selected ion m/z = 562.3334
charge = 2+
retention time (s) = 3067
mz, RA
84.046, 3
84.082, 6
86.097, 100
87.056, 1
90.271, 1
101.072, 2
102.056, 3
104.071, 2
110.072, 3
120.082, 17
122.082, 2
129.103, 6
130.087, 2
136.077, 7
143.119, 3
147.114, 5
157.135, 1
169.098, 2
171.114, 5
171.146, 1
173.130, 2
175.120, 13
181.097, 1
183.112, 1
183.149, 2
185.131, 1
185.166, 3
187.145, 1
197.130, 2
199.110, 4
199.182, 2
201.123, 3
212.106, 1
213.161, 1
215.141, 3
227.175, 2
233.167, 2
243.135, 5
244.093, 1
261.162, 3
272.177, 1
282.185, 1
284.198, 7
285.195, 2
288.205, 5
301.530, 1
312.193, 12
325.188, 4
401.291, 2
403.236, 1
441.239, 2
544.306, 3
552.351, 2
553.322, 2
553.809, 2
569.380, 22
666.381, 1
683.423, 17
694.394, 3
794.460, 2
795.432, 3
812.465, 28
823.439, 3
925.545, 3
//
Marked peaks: 84.046 (imm(E-H2O)) | 86.097 (imm(L/I)) | 87.056 (imm(N)) | 102.056 (imm(E)) | 157.135 (internal AL-CO) | 169.098 (internal PA) | 171.114 (a2+) | 175.120 (y1+) | 181.097 (b2-H2O+) | 185.131 (internal AL) | 199.110 (b2+) | 199.182 (internal LI-CO) | 212.106 (internal NP) | 215.141 (internal IE-CO) | 227.175 (internal LI) | 243.135 (internal IE) | 244.093 (internal EN) | 282.185 (internal PAL) | 284.198 (a3+) | 285.195 (y5++) | 288.205 (y2+) | 312.193 (b3+) | 401.291 (y3+) | 441.239 (b4+) | 552.351 (y5-NH3+) | 553.322 (prec-H2O++) | 553.809 (prec-NH3++) | 569.380 (y5+) | 683.423 (y6+) | 794.460 (y7-H2O+) | 795.432 (y7-NH3+) | 812.465 (y7+) | 925.545 (y8+)
Rank 1: (fo)-GLIENPALLR
P(correct): 85%
Lower-ranked matches: nothing close
Formula: C50H86N14O15 | Error: +11.1 ppm | Organism: Homo sapiens | Precursor neutral mass: 1122.652 Da

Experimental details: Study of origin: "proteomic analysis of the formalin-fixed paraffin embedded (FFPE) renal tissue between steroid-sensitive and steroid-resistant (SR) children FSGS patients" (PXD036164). This one is from Homo sapiens. The sample: material: kidney biopsy, formalin-fixed paraffin-embedded; clinical group: focal segmental glomerulosclerosis (children). Protease: trypsin. Fragmentation was carried out by HCD, with Q Exactive HF as the instrument.